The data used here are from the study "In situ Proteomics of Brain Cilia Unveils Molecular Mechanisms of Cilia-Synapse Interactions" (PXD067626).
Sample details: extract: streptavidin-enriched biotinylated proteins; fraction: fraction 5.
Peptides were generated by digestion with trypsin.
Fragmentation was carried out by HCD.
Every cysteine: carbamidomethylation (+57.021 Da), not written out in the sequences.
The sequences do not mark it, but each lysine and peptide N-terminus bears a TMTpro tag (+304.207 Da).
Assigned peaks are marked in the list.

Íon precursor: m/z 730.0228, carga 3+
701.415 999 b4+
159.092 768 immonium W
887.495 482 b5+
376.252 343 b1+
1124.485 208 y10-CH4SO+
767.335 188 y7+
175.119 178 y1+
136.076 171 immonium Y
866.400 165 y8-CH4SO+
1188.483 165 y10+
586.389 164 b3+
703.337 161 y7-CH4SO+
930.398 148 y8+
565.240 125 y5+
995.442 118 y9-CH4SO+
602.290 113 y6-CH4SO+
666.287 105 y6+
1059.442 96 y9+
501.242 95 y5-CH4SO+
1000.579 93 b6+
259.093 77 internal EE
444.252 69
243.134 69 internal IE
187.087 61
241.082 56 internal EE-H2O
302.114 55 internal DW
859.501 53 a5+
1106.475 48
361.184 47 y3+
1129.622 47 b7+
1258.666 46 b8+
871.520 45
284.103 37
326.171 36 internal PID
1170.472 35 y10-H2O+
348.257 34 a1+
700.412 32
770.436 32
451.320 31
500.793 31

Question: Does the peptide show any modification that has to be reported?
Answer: Modified: yes (oxidation on M13).

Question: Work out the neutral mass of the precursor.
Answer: First m/z − 1.00728, then × 3: 2187.047 Da.

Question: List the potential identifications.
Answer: {"APIDWIEEYTTGM(+15.99)ADR": "very strong, 99%"}

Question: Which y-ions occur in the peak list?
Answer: y1, y3, y5, y6, y7, y8, y9 and y10.

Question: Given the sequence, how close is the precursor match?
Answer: The error is -0.6 ppm relative to the theoretical m/z of 730.0232.

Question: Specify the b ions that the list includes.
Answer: b1, b3, b4, b5, b6, b7 and b8.